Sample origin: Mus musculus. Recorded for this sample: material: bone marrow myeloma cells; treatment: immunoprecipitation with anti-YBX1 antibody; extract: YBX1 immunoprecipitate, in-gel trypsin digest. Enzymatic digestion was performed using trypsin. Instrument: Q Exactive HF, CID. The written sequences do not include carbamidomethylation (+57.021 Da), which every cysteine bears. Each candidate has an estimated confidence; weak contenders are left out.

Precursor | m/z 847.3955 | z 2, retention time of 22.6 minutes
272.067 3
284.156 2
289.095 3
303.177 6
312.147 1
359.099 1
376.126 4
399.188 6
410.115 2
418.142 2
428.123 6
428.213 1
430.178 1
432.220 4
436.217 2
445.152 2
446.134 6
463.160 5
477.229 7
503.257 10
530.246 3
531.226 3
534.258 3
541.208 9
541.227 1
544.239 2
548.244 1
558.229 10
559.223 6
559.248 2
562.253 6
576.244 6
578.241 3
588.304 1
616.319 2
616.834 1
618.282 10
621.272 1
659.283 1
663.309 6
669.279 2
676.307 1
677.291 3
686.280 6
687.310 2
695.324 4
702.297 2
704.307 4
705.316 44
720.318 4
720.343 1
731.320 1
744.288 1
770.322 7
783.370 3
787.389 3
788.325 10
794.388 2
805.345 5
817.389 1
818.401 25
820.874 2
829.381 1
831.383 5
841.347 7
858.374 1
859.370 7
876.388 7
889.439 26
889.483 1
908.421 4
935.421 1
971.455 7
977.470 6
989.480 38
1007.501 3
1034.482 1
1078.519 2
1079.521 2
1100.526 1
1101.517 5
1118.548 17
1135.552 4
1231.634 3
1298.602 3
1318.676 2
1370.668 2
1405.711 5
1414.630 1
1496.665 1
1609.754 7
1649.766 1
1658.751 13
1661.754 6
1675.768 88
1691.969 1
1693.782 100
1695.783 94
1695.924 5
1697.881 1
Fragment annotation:
* 303.18 = y2 +QR
* 432.22 = y3 +E
* 503.26 = y4 +A
* 618.28 = y5 +D
* 705.32 = y6 +S
* 818.40 = y7 +I
* 889.44 = y8 +A
* 1118.55 = y10 +QT
* 1231.63 = y11 +L
* 616.32 = y11²⁺
* 1318.68 = y12 +S
* 1405.71 = y13 +S
* 783.37 = y14²⁺ +C
* 289.10 = b2 +QC
* 376.13 = b3 +S
* 463.16 = b4 +S
* 576.24 = b5 +L
* 704.31 = b6 +Q
* 805.35 = b7 +T
* 876.39 = b8 +A
* 989.48 = b9 +I
* 687.31 = y6-H2O
* 436.22 = y8-H2O²⁺
* 1100.53 = y10-H2O
* 1101.52 = y10-NH3
* 272.07 = b2-NH3
* 359.10 = b3-NH3
* 445.15 = b4-H2O
* 446.13 = b4-NH3
* 558.23 = b5-H2O
* 559.22 = b5-NH3
* 686.28 = b6-H2O
* 788.33 = b7-NH3
* 858.37 = b8-H2O
* 859.37 = b8-NH3
* 971.46 = b9-H2O
* 676.31 = a6
* 1693.78 = precursor
Likeliest peptide: QCSSLQTAISDAEQR (confidence 0.99)
Formula: C66H112N22O28S; Calculated monoisotopic mass: 1692.7737 Da; Matched intensity: 52%; Cleavages seen: 13 of 14; Protein: Keratin, type II cytoskeletal 75 (Krt75, Q8BGZ7); Protein positions: 388-402; Organism: Mus musculus; Residues the ladder does not order: Q14-R15